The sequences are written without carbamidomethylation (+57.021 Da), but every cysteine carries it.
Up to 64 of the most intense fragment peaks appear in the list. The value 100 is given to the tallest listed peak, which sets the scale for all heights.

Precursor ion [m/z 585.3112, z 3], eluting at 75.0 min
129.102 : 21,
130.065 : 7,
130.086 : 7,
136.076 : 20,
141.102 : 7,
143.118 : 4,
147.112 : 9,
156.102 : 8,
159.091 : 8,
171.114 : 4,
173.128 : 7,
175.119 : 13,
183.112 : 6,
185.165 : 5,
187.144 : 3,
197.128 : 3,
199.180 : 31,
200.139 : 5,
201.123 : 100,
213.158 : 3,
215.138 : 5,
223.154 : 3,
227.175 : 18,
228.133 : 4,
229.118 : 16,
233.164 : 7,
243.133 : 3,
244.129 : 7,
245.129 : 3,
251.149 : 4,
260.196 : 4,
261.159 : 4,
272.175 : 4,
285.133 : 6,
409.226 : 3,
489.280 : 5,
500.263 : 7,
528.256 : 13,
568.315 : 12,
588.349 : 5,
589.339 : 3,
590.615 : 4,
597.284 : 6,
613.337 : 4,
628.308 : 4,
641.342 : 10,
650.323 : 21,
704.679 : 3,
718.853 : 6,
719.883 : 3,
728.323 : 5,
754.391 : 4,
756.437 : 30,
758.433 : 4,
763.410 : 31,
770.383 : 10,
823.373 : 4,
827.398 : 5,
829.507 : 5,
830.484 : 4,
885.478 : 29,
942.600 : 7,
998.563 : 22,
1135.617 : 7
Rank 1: DISGVFHIEPAVNSIR 0.99
Chemical formula: C78H124N22O24; Calculated monoisotopic mass: 1752.9159 Da; Precursor error: -2.3 ppm; Intensity explained: 49%; Backbone bonds with an ion: 9 of 15
Peak annotations: 175.119 = y1 | 489.280 = y4 | 588.349 = y5 | 756.437 = y7 | 885.478 = y8 | 998.563 = y9 | 1135.617 = y10 | 568.315 = y10(2+) | 719.883 = y13(2+) | 763.410 = y14(2+) | 229.118 = b2 | 201.123 = a2 | 143.118 = int. AV-28 | 171.114 = int. AV | 215.138 = int. IE-28 | 223.154 = int. HI-28 | 243.133 = int. IE | 244.129 = int. SGV | 251.149 = int. HI | 285.133 = int. FH

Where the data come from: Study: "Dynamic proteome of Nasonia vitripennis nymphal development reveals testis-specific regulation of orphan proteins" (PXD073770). Sample from Nasonia vitripennis. Cleaved with trypsin. Recorded on Q Exactive HF.